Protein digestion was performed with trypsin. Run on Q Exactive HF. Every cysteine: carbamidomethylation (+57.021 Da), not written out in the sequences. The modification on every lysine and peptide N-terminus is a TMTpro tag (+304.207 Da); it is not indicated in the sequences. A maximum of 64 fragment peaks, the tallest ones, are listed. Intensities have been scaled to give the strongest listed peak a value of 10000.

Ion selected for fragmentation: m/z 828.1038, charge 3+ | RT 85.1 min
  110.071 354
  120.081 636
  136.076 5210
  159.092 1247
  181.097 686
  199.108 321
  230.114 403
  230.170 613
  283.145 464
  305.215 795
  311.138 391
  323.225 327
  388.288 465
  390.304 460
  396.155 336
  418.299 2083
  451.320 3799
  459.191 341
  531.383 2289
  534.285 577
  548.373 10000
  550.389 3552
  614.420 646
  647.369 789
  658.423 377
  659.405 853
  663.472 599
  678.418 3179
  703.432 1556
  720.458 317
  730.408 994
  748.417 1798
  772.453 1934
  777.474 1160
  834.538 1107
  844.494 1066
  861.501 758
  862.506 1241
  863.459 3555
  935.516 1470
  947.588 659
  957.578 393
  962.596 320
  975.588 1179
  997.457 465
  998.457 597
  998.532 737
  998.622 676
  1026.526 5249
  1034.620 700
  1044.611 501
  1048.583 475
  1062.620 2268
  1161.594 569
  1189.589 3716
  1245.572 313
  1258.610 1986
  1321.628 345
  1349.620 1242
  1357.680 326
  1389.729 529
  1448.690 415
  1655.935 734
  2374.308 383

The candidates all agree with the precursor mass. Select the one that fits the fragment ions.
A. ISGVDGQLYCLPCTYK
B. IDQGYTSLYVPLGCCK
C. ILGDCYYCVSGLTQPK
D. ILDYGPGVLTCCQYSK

C = ILGDCYYCVSGLTQPK.

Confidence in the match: confident, 99%
Peaks accounted for: 451.320 = y1; 548.373 = y2; 777.474 = y4; 947.588 = y6; 1034.620 = y7; 418.299 = b1; 531.383 = b2; 703.432 = b4; 863.459 = b5; 1026.526 = b6; 1189.589 = b7; 1349.620 = b8; 1448.690 = b9; 658.423 = y3-H2O; 659.405 = y3-NH3; 390.304 = a1; 998.532 = a6; 1161.594 = a7; 1321.628 = a8; 230.114 = int TQ; 136.076 = imm Y; 305.215 = cleaved tag